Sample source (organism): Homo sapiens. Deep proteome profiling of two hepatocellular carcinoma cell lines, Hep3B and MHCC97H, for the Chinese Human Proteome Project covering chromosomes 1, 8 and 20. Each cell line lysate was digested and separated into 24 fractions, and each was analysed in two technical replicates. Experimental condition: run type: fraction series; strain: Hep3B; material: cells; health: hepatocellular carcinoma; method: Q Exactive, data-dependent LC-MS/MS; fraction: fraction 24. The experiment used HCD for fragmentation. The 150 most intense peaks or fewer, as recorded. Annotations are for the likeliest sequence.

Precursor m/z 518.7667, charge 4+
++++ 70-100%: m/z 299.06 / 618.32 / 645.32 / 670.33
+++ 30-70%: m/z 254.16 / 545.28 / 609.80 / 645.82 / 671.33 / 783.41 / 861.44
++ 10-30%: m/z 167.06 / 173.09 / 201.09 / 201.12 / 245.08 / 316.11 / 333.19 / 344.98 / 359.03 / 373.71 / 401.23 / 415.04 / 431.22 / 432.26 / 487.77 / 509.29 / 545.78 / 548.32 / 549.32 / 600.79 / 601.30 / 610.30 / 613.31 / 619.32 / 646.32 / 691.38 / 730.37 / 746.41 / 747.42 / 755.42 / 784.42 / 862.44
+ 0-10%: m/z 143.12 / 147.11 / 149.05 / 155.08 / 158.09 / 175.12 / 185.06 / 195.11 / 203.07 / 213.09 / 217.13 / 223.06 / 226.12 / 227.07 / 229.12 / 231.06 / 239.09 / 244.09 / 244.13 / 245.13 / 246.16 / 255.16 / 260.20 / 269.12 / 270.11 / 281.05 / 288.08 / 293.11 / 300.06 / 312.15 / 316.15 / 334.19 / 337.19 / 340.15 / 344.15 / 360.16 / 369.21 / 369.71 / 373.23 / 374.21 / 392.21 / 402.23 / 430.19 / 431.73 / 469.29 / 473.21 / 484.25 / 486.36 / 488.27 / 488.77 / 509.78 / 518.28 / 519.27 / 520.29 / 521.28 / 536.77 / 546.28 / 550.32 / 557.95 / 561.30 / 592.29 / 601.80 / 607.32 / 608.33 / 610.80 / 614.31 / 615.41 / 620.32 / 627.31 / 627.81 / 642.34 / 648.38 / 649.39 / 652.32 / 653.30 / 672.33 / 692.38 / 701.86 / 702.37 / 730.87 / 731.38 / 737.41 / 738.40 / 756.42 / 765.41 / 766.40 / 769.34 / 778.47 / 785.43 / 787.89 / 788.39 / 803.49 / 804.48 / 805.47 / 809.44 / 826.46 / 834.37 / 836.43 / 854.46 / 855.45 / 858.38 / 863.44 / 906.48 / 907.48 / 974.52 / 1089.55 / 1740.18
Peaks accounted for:
- 670.33: b6
- 618.32: y6
- 645.32: y12 2+
- 545.28: y10 2+
- 671.33: b6 M+1
- 609.80: y11 2+
- 861.44: y8
- 783.41: b7
- 645.82: y12 2+ M+1
- 254.16: b2
- 545.78: y10 2+ M+1
- 401.23: b3
- 610.30: y11 2+ M+1
- 746.41: y7
- 755.42: a7
- 600.79: y11-H2O 2+
- 487.77: y9 2+
- 316.11: internal AED
- 619.32: y6 M+1
- 784.42: b7 M+1
- 431.22: y8 2+
- 432.26: y4
- 173.09: internal AE-CO
- 613.31: b5
- 201.12: internal DI-CO
- 862.44: y8 M+1
- 201.09: internal AE
- 601.30: y11-H2O 2+ M+1
- 646.32: y12 2+ M+2
- 333.19: y3
- 245.08: internal ED
- 730.37: y14 2+
- 747.42: y7 M+1
- 373.71: y7 2+
- 213.09: internal PD
- 642.34: a6
- 175.12: y1
- 244.13: internal DK
- 765.41: b7-H2O
- 854.46: b8
- 610.80: y11 2+ M+2
- 561.30: y5
- 756.42: a7 M+1
- 431.73: y8 2+ M+1
- 488.27: y9 2+ M+1
- 614.31: b5 M+1
- 229.12: internal DI
- 836.43: b8-H2O
- 546.28: y10 2+ M+2
- 627.31: internal PFPDGL
- 787.89: y15 2+
- 672.33: b6 M+2
- 1089.55: y10
- 536.77: y10-NH3 2+
- 270.11: internal PDG
- 863.44: y8 M+2
- 652.32: b6-H2O
- 766.40: b7-H2O M+1
- 788.39: y15 2+ M+1
- 653.30: b6-NH3
- 974.52: y9
- 730.87: y14 2+ M+1
- 601.80: y11-H2O 2+ M+2
- 360.16: internal FPD
- 344.15: internal DID
- 373.23: a3
- 227.07: internal ED-H2O
- 402.23: b3 M+1
- 701.86: y13 2+
- 620.32: y6 M+2
- 826.46: a8
- 430.19: internal DKGE
- 217.13: internal PF-CO
- 557.95: y16 3+
- 245.13: internal PF
- 334.19: y3 M+1
- 255.16: b2 M+1
- 246.16: y2
- 392.21: b7 2+
- 158.09: y1-NH3
- 785.43: b7 M+2
- 374.21: y7 2+ M+1
- 316.15: internal EVS
- 488.77: y9 2+ M+2
Interpretation: RPFPDGLAEDIDKGEVSAR
Confidence: 0.99
Alternatives: none in contention
Formula: C89H142N26O31
Mass error: +2.1 ppm
Bonds covered: 17 of 18
From protein: Elongation factor 2 (EEF2, P13639)
Precursor neutral mass: 2071.038 Da